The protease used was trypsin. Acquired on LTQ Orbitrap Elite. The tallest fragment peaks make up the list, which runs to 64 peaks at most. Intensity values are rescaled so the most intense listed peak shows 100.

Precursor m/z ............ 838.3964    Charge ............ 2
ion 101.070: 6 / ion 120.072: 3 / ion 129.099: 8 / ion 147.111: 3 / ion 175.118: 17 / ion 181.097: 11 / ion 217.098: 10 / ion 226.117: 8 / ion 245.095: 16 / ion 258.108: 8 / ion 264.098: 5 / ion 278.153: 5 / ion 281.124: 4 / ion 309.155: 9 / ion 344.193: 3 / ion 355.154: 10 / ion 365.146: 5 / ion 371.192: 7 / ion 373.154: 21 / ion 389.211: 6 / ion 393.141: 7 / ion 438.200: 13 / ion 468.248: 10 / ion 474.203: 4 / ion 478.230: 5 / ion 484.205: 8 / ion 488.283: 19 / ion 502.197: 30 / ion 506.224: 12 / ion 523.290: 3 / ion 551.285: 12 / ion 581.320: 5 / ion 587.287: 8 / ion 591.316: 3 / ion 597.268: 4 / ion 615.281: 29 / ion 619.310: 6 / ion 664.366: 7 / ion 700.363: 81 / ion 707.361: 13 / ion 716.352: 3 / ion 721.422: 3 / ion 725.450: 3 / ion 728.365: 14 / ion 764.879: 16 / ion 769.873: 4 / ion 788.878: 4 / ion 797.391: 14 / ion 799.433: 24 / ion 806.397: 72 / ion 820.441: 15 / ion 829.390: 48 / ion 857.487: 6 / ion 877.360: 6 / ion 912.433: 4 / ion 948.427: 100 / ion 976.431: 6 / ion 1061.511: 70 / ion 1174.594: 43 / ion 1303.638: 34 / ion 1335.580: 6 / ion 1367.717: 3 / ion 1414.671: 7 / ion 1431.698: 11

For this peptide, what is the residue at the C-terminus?
R = arginine.

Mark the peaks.
175.118 y1 +R; 389.211 y3 +VD; 488.283 y4 +V; 700.363 y6 +PD; 799.433 y7 +V; 948.427 y8 +C[Methylthio]; 1061.511 y9 +I; 1174.594 y10 +L; 1303.638 y11 +E; 1431.698 y12 +Q; 716.352 y12++; 764.879 y13++ +P; 245.095 b2 +M[Oxidation]P; 373.154 b3 +Q; 502.197 b4 +E; 615.281 b5 +L; 728.365 b6 +I; 877.360 b7 +C[Methylthio]; 976.431 b8 +V; 1414.671 y12-NH3; 181.097 b2-CH4SO; 309.155 b3-CH4SO; 438.200 b4-CH4SO; 551.285 b5-CH4SO; 597.268 b5-H2O; 664.366 b6-CH4SO; 912.433 b8-CH4SO; 217.098 a2; 474.203 a4; 587.287 a5; 806.397 p-CH4SO++; 829.390 p-H2O++; 226.117 internal-PQ; 258.108 internal-QE; 371.192 internal-QEL; 468.248 internal-PQEL; 101.070 imm Q

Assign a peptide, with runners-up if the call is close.
M[Oxidation]PQELIC[Methylthio]VPDVVDR
Estimated probability: 95%

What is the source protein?
Apyrase-3 (apy-3, G4WZX9), residues 26 to 39.

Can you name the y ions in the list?
y1, y3, y4, y6, y7, y8, y9, y10, y11, y12 and y13.

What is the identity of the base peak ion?
m/z 948.427 is due to y8, that is, the last 8 residues (CVPDVVDR), charge 1+.